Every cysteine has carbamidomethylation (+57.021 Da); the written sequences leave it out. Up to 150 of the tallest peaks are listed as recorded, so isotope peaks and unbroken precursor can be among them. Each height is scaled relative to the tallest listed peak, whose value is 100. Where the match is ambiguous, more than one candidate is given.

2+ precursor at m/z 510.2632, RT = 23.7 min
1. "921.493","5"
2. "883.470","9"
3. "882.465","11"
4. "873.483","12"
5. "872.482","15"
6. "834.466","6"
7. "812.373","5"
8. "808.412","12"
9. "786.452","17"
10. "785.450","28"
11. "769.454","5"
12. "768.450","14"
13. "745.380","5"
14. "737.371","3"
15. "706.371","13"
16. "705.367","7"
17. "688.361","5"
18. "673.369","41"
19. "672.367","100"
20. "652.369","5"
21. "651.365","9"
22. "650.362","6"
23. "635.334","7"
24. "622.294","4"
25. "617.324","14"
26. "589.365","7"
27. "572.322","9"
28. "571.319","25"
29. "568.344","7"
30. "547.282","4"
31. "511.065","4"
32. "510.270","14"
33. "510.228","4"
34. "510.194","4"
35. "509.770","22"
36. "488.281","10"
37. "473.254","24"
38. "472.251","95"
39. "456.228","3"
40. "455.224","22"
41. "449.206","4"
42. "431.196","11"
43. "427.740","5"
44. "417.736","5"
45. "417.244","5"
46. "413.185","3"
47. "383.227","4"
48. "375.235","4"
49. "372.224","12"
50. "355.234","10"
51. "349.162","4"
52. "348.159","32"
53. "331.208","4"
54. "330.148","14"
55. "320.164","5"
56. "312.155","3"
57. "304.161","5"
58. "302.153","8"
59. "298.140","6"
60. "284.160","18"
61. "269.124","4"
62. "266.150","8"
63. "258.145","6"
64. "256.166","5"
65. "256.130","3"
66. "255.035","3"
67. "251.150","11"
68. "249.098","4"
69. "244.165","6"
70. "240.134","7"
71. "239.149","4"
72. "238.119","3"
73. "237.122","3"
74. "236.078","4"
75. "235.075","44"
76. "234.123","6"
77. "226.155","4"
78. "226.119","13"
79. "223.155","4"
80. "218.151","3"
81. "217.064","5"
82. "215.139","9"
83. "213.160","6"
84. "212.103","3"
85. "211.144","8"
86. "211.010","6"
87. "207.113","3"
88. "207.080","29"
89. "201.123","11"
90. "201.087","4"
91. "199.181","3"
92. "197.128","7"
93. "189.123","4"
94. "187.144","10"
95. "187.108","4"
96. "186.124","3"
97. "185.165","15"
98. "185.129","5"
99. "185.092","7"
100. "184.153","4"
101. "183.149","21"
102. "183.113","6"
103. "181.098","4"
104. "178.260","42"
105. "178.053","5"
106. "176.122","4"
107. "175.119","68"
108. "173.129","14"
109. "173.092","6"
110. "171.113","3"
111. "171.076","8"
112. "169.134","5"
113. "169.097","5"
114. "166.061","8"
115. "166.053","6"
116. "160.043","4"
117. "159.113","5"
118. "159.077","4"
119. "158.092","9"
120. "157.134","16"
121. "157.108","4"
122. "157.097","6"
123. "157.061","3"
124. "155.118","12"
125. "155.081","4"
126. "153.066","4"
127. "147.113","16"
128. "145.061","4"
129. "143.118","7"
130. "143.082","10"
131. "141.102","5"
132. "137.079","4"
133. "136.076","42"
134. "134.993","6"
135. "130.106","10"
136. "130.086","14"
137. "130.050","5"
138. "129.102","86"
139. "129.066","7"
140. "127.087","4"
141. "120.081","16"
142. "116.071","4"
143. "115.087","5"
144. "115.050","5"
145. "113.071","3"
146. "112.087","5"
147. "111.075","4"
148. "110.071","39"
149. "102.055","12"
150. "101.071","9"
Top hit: M(+15.99)SITVPAER
Reliability: 0.99
Close rivals: -
Modified residues: oxidation on M1; Elemental formula: C42H74N12O15S; Precursor mass error: +0.1 ppm; Intensity explained: 41%; Bond coverage: 7 of 8; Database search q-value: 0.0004; Precursor neutral mass: 1018.512 Da; Order not shown by the fragments: P6-A7
Assignments:
- 175.12: y1 +R
- 304.16: y2 +E
- 472.25: y4 +PA
- 571.32: y5 +V
- 672.37: y6 +T
- 785.45: y7 +I
- 872.48: y8 +S
- 235.08: b2 +M(+15.99)S
- 348.16: b3 +I
- 449.21: b4 +T
- 157.11: y1-H2O
- 158.09: y1-NH3
- 455.22: y4-NH3
- 427.74: y8-H2O^2+
- 171.08: b2-CH4SO
- 217.06: b2-H2O
- 284.16: b3-CH4SO
- 330.15: b3-H2O
- 431.20: b4-H2O
- 652.37: b7-CH4SO
- 207.08: a2
- 320.16: a3
- 298.14: int. PAE
- 102.06: E immonium
- 112.09: R-NH3 immonium
- 176.12: y1 isotope
- 236.08: b2 isotope
- 349.16: b3 isotope
- 456.23: y4-NH3 isotope
- 473.25: y4 isotope
- 572.32: y5 isotope
- 673.37: y6 isotope
- 786.45: y7 isotope
- 873.48: y8 isotope

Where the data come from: Proteins were digested with trypsin. Instrument = Orbitrap Fusion Lumos; fragmentation = HCD.